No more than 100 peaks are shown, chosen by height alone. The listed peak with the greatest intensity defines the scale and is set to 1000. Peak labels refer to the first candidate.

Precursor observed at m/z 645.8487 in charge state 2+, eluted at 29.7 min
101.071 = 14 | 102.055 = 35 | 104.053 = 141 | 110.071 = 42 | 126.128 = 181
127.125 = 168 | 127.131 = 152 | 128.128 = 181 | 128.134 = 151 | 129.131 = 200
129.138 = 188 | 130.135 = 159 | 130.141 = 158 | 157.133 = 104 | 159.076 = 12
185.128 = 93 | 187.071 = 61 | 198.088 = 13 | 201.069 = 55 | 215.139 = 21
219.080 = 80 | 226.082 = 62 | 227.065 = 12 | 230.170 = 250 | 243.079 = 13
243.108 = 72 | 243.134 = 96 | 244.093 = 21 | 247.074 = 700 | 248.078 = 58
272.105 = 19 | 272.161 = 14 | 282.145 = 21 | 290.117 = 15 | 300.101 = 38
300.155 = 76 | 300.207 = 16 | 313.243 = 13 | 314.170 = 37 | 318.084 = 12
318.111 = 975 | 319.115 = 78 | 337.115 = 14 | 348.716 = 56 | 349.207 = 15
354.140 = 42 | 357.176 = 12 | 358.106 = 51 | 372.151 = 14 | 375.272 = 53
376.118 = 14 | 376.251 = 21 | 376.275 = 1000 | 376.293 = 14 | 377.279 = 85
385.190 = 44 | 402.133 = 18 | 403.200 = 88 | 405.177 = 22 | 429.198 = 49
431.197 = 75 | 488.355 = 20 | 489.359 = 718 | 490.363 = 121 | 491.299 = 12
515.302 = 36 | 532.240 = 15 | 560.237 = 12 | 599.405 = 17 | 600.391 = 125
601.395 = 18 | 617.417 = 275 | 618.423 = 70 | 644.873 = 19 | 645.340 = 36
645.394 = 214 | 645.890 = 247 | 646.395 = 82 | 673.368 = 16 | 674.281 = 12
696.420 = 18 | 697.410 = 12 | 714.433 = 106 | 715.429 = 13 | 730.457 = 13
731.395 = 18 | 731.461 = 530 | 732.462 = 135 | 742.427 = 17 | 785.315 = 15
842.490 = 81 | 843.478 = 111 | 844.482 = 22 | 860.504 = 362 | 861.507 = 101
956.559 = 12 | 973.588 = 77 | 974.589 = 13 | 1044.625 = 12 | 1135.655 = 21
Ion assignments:
y1 +K[+229.1629] 376.275
y2 +L 489.359
y3 +Q 617.417
y4 +N 731.461
y5 +E 860.504
y6 +L 973.588
y7 +A 1044.625
b2 +MD 247.074
b3 +A 318.111
b4 +L 431.197
b5 +E 560.237
b6 +N 674.281
y3-H2O 599.405
y3-NH3 600.391
y4-NH3 714.433
y5-H2O 842.490
y5-NH3 843.478
y6-NH3 956.559
b3-H2O 300.101
b7-NH3 785.315
a2 219.080
a3 290.117
a4 403.200
a5 532.240
internal-AL-CO 157.133
internal-DA-CO 159.076
internal-AL 185.128
internal-DA 187.071
internal-LE-CO 215.139
internal-EN-H2O 226.082
internal-NQ 243.108
internal-LE 243.134
internal-EN 244.093
internal-DAL 300.155
internal-ALE 314.170
internal-ENQ-H2O 354.140
internal-LEN 357.176
internal-ENQ 372.151
internal-DALE 429.198
imm. Q 101.071
imm. E 102.055
imm. M 104.053
tag ion 230.170
reporter 126.128
reporter 127.125
reporter 127.131
reporter 128.128
reporter 128.134
reporter 129.131
reporter 129.138
reporter 130.135
reporter 130.141
b2 iso1 248.078
b3 iso1 319.115
y1 iso1 377.279
y2 iso1 490.363
y3-NH3 iso1 601.395
y3 iso1 618.423
y4 iso1 732.462
y5-NH3 iso1 844.482
y5 iso1 861.507
y6 iso1 974.589
Proposed peptides:
- MDALENQLK[+229.1629] (confidence 0.99)
Calculated monoisotopic mass: 1289.6852 Da
Observed mass: 1289.683 Da

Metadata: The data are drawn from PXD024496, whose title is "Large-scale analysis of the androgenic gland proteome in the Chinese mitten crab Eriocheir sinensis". The origin of the sample is Eriocheir sinensis. Proteome profiling of the androgenic gland of the Chinese mitten crab, part of a genome project that combined multiple omics to study sexual development. Androgenic gland samples from three crabs were analysed with no experimental groups. Experimental condition: material: androgenic gland. Protease used: trypsin. Which instrument and fragmentation? Q Exactive HF and HCD.